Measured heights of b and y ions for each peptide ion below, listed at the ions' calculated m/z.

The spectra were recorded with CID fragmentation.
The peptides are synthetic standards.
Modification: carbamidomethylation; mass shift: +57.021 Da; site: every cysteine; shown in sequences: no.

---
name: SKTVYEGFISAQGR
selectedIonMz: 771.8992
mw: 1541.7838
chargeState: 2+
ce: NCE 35
MZ: [216.13,232.14,317.18,360.20,416.25,431.24,518.27,564.28,579.31,613.81,631.35,656.33,664.34,684.84,708.36,728.38,778.42,835.44,912.45,964.48,1025.53,1112.56,1127.55,1183.60,1226.62,1311.66,1327.66,1368.68]
int: [1,2,5,6,12,11,47,2,10,2,34,1,3,1,25,8,14,100,13,65,24,9,96,4,33,6,48,3]
ann: ["b2","y2","b3","y3","b4","y4","y5","y10²⁺","b5","y11²⁺","y6","b12²⁺","y12²⁺","b13²⁺","b6","y13²⁺","y7","y8","b8","y9","b9","b10","y10","b11","y11","b12","y12","b13"]

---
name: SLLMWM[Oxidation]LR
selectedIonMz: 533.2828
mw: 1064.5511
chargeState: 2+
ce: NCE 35
MZ: [175.12,201.12,288.20,311.16,314.21,376.68,433.22,435.24,445.25,489.77,621.32,631.33,752.36,778.36,865.44,891.45]
int: [9,29,9,2,38,18,100,27,47,53,80,16,53,9,60,9]
ann: ["y1","b2","y2","y4²⁺","b3","y5²⁺","y6²⁺","y3","b4","y7²⁺","y4","b5","y5","b6","y6","b7"]

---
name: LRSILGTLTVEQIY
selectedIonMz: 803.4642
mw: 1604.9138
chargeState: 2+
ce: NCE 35
MZ: [270.19,295.17,357.22,371.23,423.22,470.31,478.30,527.83,552.27,583.39,592.36,640.41,651.33,656.39,712.93,741.46,746.92,752.38,854.55,865.47,955.59,966.51,1023.54,1054.66,1136.62,1183.70,1311.76,1336.74]
int: [3,9,5,3,5,13,7,2,12,28,7,10,7,70,100,16,4,22,30,7,18,2,13,62,10,25,22,2]
ann: ["b2","y2","b3","b7²⁺","y3","b4","b9²⁺","b10²⁺","y4","b5","b11²⁺","b6","y5","b12²⁺","b13²⁺","b7","y13²⁺","y6","b8","y7","b9","y8","y9","b10","y10","b11","b12","y12"]

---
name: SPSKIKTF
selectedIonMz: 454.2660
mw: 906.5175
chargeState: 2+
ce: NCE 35
MZ: [166.09,185.09,200.61,254.66,257.16,267.13,272.12,318.71,321.20,362.22,371.73,395.23,400.22,410.75,508.31,513.30,636.41,641.40,723.44,742.45]
int: [25,24,5,3,1,53,6,2,3,100,71,18,20,91,37,42,27,80,57,15]
ann: ["y1","b2","b4²⁺","y4²⁺","b5²⁺","y2","b3","y5²⁺","b6²⁺","y6²⁺","b7²⁺","y3","b4","y7²⁺","y4","b5","y5","b6","y6","b7"]

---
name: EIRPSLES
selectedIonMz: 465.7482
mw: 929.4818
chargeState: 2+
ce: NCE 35
MZ: [235.09,243.13,292.16,344.68,348.18,348.71,399.24,401.23,413.23,435.21,496.29,532.26,583.32,688.36,696.40,801.45,825.45]
int: [16,10,1,3,5,2,38,6,100,6,2,28,6,13,20,1,33]
ann: ["y2","b2","b5²⁺","y6²⁺","y3","b6²⁺","b3","y7²⁺","b7²⁺","y4","b4","y5","b5","y6","b6","y7","b7"]

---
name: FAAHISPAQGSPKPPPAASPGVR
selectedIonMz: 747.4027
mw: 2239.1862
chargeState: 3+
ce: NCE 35
MZ: [377.71,398.21,426.24,427.21,428.26,462.24,474.77,515.29,534.27,538.81,540.29,586.33,587.34,627.32,630.86,646.84,657.37,659.37,695.37,723.40,724.38,754.42,758.92,792.42,795.41,807.44,827.94,851.47,863.46,906.97,907.50,923.47,948.53,955.50,976.03,980.49,984.01,1011.55,1033.54,1067.53,1173.67,1292.67]
int: [3,1,6,12,4,1,18,2,2,1,18,3,3,9,3,3,3,4,6,3,4,6,1,1,2,20,1,100,2,1,52,4,34,1,11,2,1,5,2,11,3,6]
ann: ["y8²⁺","b8²⁺","y9²⁺","b4","y4","b9²⁺","y10²⁺","y5","b11²⁺","y11²⁺","b5","y6","y12²⁺","b6","y13²⁺","b13²⁺","y7","y14²⁺","b14²⁺","y15²⁺","b7","y8","y16²⁺","b16²⁺","b8","y17²⁺","b17²⁺","y9","b18²⁺","b19²⁺","y19²⁺","b9","y10","b20²⁺","y20²⁺","b10","b21²⁺","y21²⁺","b22²⁺","b11","y12","b13"]

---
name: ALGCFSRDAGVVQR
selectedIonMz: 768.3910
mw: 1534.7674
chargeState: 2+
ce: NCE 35
MZ: [303.18,402.18,450.75,494.27,501.31,558.34,567.80,629.37,647.82,676.33,732.87,744.40,792.38,907.41,978.45,1035.47,1134.54,1233.60,1361.66]
int: [3,8,2,1,2,9,7,100,6,6,2,17,6,97,5,6,19,15,19]
ann: ["y2","b4","y8²⁺","y9²⁺","y4","y5","y10²⁺","y6","y11²⁺","y12²⁺","y13²⁺","y7","b7","b8","b9","b10","b11","b12","b13"]

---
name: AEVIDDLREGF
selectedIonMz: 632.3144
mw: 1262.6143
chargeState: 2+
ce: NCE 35
MZ: [201.09,223.11,300.16,311.17,352.15,368.68,413.24,456.74,482.74,508.25,521.26,528.27,532.27,549.77,596.80,621.34,643.29,736.36,756.38,851.39,912.48,964.47,1041.52,1063.54,1098.54]
int: [16,4,36,1,8,3,77,2,6,37,4,14,46,26,9,16,5,30,20,100,39,71,16,29,16]
ann: ["b2","y2","b3","y5²⁺","y3","y6²⁺","b4","b8²⁺","y8²⁺","y4","b9²⁺","b5","y9²⁺","b10²⁺","y10²⁺","y5","b6","y6","b7","y7","b8","y8","b9","y9","b10"]

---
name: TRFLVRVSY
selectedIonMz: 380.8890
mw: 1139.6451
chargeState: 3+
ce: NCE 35
MZ: [182.08,259.66,262.64,269.11,309.19,312.18,368.18,387.24,405.22,436.78,442.26,480.29,518.31,524.28,623.35]
int: [29,3,6,6,12,5,41,9,4,22,1,100,12,21,10]
ann: ["y1","b4²⁺","y4²⁺","y2","b5²⁺","y5²⁺","y3","b6²⁺","b3","b7²⁺","y7²⁺","b8²⁺","b4","y4","y5"]

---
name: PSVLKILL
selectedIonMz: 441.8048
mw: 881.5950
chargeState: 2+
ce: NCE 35
MZ: [132.10,185.09,245.19,284.16,319.72,349.76,358.27,376.26,397.24,486.36,525.34,599.45,638.42,698.52,751.51,785.55]
int: [8,41,34,32,15,3,6,97,41,35,21,86,48,100,51,66]
ann: ["y1","b2","y2","b3","b6²⁺","y6²⁺","y3","b7²⁺","b4","y4","b5","y5","b6","y6","b7","y7"]

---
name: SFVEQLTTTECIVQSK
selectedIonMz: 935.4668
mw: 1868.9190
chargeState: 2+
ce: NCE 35
MZ: [334.18,362.20,461.27,463.22,574.36,591.28,640.33,704.36,734.39,768.88,805.41,863.43,891.95,906.46,964.48,1007.50,1065.52,1136.55,1166.57,1279.66,1296.58,1407.71,1409.66,1508.73,1536.76,1636.79,1723.82]
int: [2,24,35,7,13,9,1,34,41,8,26,52,7,15,56,10,63,11,100,32,6,12,23,38,4,20,7]
ann: ["b3","y3","y4","b4","y5","b5","y11²⁺","b6","y6","y13²⁺","b7","y7","y15²⁺","b8","y8","b9","y9","b10","y10","y11","b11","y12","b12","b13","y13","b14","b15"]

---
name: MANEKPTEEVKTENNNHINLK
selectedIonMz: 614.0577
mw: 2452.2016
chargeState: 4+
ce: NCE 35
MZ: [203.08,244.17,260.20,312.70,317.13,369.72,374.24,386.69,426.74,442.24,446.17,451.21,475.26,483.76,487.32,496.57,515.73,518.27,534.59,548.28,561.29,565.26,572.60,574.27,594.97,598.80,624.38,627.32,629.31,656.30,662.85,670.02,679.83,694.00,712.39,713.03,732.01,738.43,744.36,751.05,769.71,772.37,774.73,776.91,801.38,841.43,852.47,858.40,891.95,901.41,915.42,940.48,966.51,983.95,1004.53,1030.45,1095.55,1129.52,1196.60]
int: [4,4,2,4,4,3,8,1,5,6,8,1,30,11,14,1,4,6,3,7,4,6,9,5,17,24,7,29,2,13,23,33,5,9,8,16,33,5,4,98,41,3,100,9,6,6,2,7,6,7,9,60,4,2,4,17,2,8,2]
ann: ["b2","y4²⁺","y2","y5²⁺","b3","y6²⁺","y3","b7²⁺","y7²⁺","y11³⁺","b4","b8²⁺","y12³⁺","y8²⁺","y4","b13³⁺","b9²⁺","y13³⁺","b14³⁺","y9²⁺","y14³⁺","b10²⁺","b15³⁺","b5","y15³⁺","y10²⁺","y5","y16³⁺","b11²⁺","b17³⁺","y11²⁺","y17³⁺","b12²⁺","b18³⁺","y12²⁺","y18³⁺","b19³⁺","y6","b13²⁺","y19³⁺","b20³⁺","b7","y20³⁺","y13²⁺","b14²⁺","y14²⁺","y7","b15²⁺","y15²⁺","b8","b16²⁺","y16²⁺","y8","b17²⁺","y17²⁺","b9","y9","b10","y10"]

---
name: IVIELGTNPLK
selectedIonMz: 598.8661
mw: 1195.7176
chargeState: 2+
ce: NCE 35
MZ: [213.16,260.20,326.24,357.25,371.73,455.29,471.29,492.79,542.32,568.37,572.34,625.39,629.36,726.44,742.45,840.48,871.49,937.54,984.57,1050.62,1083.64]
int: [17,2,10,19,1,34,14,37,2,47,24,11,100,6,37,11,29,1,43,18,1]
ann: ["b2","y2","b3","y3","y7²⁺","b4","y4","y9²⁺","y10²⁺","b5","y5","b6","y6","b7","y7","b8","y8","b9","y9","b10","y10"]

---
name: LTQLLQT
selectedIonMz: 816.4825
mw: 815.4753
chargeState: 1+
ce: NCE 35
MZ: [248.12,343.20,361.21,456.28,474.29,569.37,602.35,697.42,703.40]
int: [2,12,3,26,3,100,6,100,2]
ann: ["y2","b3","y3","b4","y4","b5","y5","b6","y6"]